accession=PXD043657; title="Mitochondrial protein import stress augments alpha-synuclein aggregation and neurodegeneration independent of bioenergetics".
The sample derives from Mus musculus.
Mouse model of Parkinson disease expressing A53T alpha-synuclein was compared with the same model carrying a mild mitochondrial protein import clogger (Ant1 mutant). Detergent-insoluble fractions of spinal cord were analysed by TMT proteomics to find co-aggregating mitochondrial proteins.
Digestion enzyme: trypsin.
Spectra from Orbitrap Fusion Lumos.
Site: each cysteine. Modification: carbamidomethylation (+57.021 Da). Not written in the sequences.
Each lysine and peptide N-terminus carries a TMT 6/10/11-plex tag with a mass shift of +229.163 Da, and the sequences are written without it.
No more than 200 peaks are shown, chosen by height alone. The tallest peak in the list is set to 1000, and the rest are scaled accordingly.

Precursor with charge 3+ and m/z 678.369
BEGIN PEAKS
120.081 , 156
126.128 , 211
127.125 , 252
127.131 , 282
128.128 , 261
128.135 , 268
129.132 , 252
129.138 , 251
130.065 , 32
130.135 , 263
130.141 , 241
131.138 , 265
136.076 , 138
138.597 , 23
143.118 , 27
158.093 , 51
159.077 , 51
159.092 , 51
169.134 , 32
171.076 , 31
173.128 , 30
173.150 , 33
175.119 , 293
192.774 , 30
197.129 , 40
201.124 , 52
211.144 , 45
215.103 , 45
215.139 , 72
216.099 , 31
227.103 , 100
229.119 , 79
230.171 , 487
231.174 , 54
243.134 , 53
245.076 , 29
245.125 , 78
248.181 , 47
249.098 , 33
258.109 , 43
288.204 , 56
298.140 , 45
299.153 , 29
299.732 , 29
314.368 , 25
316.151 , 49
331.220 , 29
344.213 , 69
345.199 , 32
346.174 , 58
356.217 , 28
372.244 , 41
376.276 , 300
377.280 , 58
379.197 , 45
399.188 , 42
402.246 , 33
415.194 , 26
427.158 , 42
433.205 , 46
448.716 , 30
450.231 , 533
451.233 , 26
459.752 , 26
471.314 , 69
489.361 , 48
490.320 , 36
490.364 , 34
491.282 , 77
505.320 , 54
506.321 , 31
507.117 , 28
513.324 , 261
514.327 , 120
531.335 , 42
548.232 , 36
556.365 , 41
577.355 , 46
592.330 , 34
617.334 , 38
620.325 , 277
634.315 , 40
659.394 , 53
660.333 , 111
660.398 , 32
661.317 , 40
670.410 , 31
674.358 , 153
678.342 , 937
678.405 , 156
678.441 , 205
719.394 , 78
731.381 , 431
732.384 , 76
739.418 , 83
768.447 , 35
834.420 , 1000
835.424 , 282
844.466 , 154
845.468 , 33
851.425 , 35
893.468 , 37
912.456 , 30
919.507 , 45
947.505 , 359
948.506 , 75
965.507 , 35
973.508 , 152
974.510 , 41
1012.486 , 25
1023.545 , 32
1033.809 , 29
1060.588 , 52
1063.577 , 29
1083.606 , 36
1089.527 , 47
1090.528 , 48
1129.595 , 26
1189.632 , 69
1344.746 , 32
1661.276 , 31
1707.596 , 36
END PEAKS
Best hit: NFEVDLLEIGGSQNLR [high]
Molecular formula: C86[13C]4H146N23[15N]O29; Matched intensity: 58%; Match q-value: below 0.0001; Organism: Mus musculus; Precursor neutral mass: 2032.085 Da; Residues whose order the peaks leave open: S12-Q13
Ions assigned: 175.119 (y1), 288.204 (y2), 402.246 (y3), 617.334 (y5), 674.358 (y6), 731.381 (y7), 844.466 (y8), 973.508 (y9), 344.213 (b1), 491.282 (b2), 620.325 (b3), 719.394 (b4), 834.420 (b5), 947.505 (b6), 1060.588 (b7), 1189.632 (b8), 158.093 (y1-NH3), 592.330 (a3), 919.507 (a6), 201.124 (int(EV-CO)), 215.103 (int(VD)), 215.139 (int(LE-CO)), 216.099 (int(SQ)), 229.119 (int(EV)), 243.134 (int(LE)), 356.217 (int(LLE)), 120.081 (immonium F), 230.171 (cleaved tag), 126.128 (reporter), 127.125 (reporter), 127.131 (reporter), 128.128 (reporter), 128.135 (reporter), 129.132 (reporter), 129.138 (reporter), 130.135 (reporter), 130.141 (reporter), 131.138 (reporter), 231.174 (cleaved tag isotope), 732.384 (y7 isotope), 835.424 (b5 isotope), 845.468 (y8 isotope), 948.506 (b6 isotope), 974.510 (y9 isotope)